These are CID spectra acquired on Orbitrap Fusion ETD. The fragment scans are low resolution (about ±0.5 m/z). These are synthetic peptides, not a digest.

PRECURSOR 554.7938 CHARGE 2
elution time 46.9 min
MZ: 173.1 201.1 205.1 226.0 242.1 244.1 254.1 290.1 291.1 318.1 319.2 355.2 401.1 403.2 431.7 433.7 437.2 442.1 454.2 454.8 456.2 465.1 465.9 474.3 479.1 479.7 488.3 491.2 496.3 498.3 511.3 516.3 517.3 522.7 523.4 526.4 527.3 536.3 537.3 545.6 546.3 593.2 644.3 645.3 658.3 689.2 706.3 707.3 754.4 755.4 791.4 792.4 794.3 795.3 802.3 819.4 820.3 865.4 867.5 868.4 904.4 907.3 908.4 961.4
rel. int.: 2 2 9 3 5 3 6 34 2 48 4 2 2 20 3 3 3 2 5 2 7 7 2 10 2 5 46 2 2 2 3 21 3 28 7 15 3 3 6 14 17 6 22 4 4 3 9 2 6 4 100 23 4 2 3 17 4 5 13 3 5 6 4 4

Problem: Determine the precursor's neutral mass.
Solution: Multiplying (m/z − 1.00728) by 2 gives a neutral mass of 1107.573 Da.

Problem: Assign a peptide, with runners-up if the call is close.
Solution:
* M(+15.99)GIFQLLRD, secure, 99%

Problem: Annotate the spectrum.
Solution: y6 at 791.4, b3 at 318.1, b8++ at 488.3, y2 or a3 at 290.1, y6 isotope at 792.4, y5 at 644.3, y4 at 516.3, y3 at 403.2, b7 at 819.4, parent-H2O++ at 545.6, b6 at 706.3, b2 at 205.1, b4 at 465.1, b5 at 593.2, y7 at 904.4, y8 at 961.4, y5 isotope at 645.3, b7 isotope at 820.3, b6-NH3 at 689.2, y4 isotope at 517.3, a4 at 437.2, b7-NH3 at 802.3, b4 isotope at 465.9, b6 isotope at 707.3, y4-H2O at 498.3

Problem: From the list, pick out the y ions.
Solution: y3, y4, y5, y6, y7 and y8.

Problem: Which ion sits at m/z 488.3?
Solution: For m/z 488.3, the assignment is b8++: the first 8 residues (MGIFQLLR), charge 2+.